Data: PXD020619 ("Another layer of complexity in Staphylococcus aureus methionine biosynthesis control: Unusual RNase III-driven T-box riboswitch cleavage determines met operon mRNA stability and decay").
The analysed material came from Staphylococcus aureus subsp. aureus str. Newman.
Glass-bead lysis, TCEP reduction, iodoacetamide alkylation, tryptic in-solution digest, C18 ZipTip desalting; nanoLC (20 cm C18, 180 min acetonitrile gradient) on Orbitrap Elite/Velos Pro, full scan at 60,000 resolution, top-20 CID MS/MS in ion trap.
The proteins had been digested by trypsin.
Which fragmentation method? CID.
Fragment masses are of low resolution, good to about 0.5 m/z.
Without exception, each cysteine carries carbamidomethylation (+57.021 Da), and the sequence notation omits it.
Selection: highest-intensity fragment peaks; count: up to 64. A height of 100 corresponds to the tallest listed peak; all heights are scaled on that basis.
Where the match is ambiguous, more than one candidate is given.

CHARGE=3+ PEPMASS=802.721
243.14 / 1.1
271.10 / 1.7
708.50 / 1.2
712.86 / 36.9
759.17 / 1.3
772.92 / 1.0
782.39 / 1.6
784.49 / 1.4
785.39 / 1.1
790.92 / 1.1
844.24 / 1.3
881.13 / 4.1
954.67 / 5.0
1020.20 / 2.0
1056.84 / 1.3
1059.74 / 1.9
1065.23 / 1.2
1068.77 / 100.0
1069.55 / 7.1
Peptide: [Delta:H(2)C(2)]-MLPMFSEELVNHAVSYLEDR
Assignment confidence: 0.40
Measured neutral mass: 2405.141 Da
Assigned peaks: 712.86 y18(3+), 881.13 y15(2+), 954.67 y16(2+), 1068.77 y18(2+)